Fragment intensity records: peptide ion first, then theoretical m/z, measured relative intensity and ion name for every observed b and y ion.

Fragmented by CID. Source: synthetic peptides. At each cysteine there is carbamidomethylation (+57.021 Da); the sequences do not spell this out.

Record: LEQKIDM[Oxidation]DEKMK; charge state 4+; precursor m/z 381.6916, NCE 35
136.088	2	y3+++
147.113	9	y1
179.102	1	y4+++
203.628	3	y3++
217.444	2	y5+++
243.134	24	b2
250.147	9	b4++
266.456	2	y6+++
268.149	36	y4++
278.153	4	y2
304.798	1	y7+++
306.689	2	b5++
325.663	2	y5++
342.493	6	y8+++
364.203	23	b6++
385.191	1	y9+++
399.180	14	y6++
406.248	3	y3
416.204	8	b10+++
427.877	28	y10+++
437.721	5	b7++
456.694	18	y7++
470.892	38	y11+++
495.234	56	b8++
499.287	100	b4
513.236	6	y8++
535.291	3	y4
577.283	4	y9++
612.372	2	b5
623.803	5	b10++
650.318	1	y5
689.323	1	b11++
705.834	1	y11++
727.398	1	b6
797.353	1	y6
874.434	1	b7
989.461	1	b8
1118.503	1	b9

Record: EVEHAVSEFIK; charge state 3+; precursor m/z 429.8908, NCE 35
130.602	1	y2++
248.114	1	b4++
283.632	1	b5++
312.174	21	y5++
333.166	1	b6++
358.161	1	b3
376.682	1	b7++
397.226	1	y7++
407.265	12	y3
441.204	1	b8++
465.756	9	y8++
495.220	1	b4
514.738	1	b9++
536.308	12	y4
566.257	1	b5
571.280	1	b10++
579.811	1	y10++
623.340	100	y5
665.325	1	b6
722.408	1	y6
752.357	1	b7
793.445	1	y7
881.400	1	b8
1028.468	1	b9

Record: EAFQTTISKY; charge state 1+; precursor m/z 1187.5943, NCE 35
348.155	5	b3
397.208	63	y3
476.214	24	b4
510.292	39	y4
577.262	24	b5
611.340	81	y5
678.309	85	b6
712.388	100	y6
791.393	99	b7
840.446	46	y7
878.425	71	b8
987.515	93	y8
1006.520	79	b9
1058.552	46	y9

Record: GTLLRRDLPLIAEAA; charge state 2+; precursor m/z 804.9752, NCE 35
272.160	2	b3
290.135	1	y3
361.172	2	y4
385.245	3	b4
406.741	1	b7++
463.283	1	b8++
474.256	3	y5
511.809	1	b9++
541.346	7	b5
568.351	5	b10++
587.340	5	y6
612.857	4	y11++
624.893	6	b11++
660.411	12	b12++
669.399	5	y12++
684.393	5	y7
697.447	12	b6
724.933	42	b13++
725.941	5	y13++
760.451	100	b14++
776.464	14	y14++
797.477	6	y8
812.474	3	b7
912.504	2	y9
1022.611	1	b9
1068.605	3	y10
1135.695	4	b10
1224.706	1	y11
1248.779	2	b11
1319.816	1	b12
1448.858	1	b13
1450.874	1	y13
1519.896	1	b14

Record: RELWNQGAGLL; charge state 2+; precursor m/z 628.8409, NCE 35
245.186	3	y2
286.151	2	b2
302.207	4	y3
350.182	1	b5++
373.245	1	y4
399.235	8	b3
414.212	1	b6++
430.266	6	y5
442.722	1	b7++
478.241	3	b8++
506.752	23	b9++
558.325	7	y6
563.294	100	b10++
585.314	18	b4
672.367	13	y7
699.357	10	b5
827.416	15	b6
858.447	6	y8
884.437	5	b7
955.474	20	b8
971.531	2	y9
1012.496	23	b9
1100.573	1	y10
1125.580	4	b10

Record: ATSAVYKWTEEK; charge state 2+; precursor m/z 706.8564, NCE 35
260.124	2	b3
276.155	15	y2
331.161	8	b4
361.198	1	b7++
405.198	3	y3
410.714	1	y6++
430.230	8	b5
454.237	1	b8++
492.245	3	y7++
506.246	15	y4
541.779	7	y8++
569.282	1	b10++
577.298	12	y9++
593.293	6	b6
620.814	54	y10++
633.804	1	b11++
671.338	19	y11++
692.325	43	y5
721.388	2	b7
820.420	35	y6
907.467	10	b8
983.483	100	y7
1008.515	8	b9
1082.552	30	y8
1137.557	36	b10
1153.589	10	y9
1240.621	15	y10
1266.600	14	b11
1341.668	1	y11